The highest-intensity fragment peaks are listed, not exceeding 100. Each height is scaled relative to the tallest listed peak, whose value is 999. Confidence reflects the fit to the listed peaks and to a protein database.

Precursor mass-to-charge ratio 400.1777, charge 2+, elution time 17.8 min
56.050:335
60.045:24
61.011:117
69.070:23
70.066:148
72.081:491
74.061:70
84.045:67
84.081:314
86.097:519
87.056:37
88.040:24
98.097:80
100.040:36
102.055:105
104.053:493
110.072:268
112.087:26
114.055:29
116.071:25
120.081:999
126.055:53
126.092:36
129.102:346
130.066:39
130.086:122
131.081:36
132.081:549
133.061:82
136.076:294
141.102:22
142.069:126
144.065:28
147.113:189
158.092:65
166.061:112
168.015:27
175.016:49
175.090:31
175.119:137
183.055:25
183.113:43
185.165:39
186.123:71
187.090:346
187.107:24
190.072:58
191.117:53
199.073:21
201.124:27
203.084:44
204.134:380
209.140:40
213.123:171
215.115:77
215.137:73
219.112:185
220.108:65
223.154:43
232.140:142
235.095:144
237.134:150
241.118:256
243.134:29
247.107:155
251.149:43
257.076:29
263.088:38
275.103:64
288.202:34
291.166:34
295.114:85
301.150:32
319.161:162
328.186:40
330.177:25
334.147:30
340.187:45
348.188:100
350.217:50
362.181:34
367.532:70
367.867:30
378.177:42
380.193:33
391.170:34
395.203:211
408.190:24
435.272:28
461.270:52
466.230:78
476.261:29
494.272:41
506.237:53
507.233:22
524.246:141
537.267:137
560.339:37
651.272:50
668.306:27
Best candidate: MMAFDGK
Confidence: fairly high
Modifications: none
Formula: C34H54N8O10S2
Calculated monoisotopic mass: 798.3404 Da
Explained intensity: 32%
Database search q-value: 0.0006
Neutral mass: 798.341 Da
Stretches of unproven order: none
Annotated peaks: {"84.081": "Imm-K-NH3", "88.040": "Imm-D", "104.053": "Imm-M", "120.081": "Imm-F", "129.102": "y1-H2O+", "130.086": "y1-NH3+", "147.113": "y1+", "186.123": "y2-H2O+", "187.107": "y2-NH3+", "204.134": "y2+", "235.095": "a2+", "263.088": "b2+", "301.150": "y3-H2O+", "319.161": "y3+", "391.170": "precursor-H2O++", "466.230": "y4+", "537.267": "y5+", "668.306": "y6+"}

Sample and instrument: Organism: Drosophila melanogaster. The sample: material: larval hemolymph; genotype: fat body Mgat2-V5-TurboID (Golgi-targeted); treatment: wing disc ablation. Protease used: trypsin. Fragmentation by HCD; spectra measured on Q Exactive.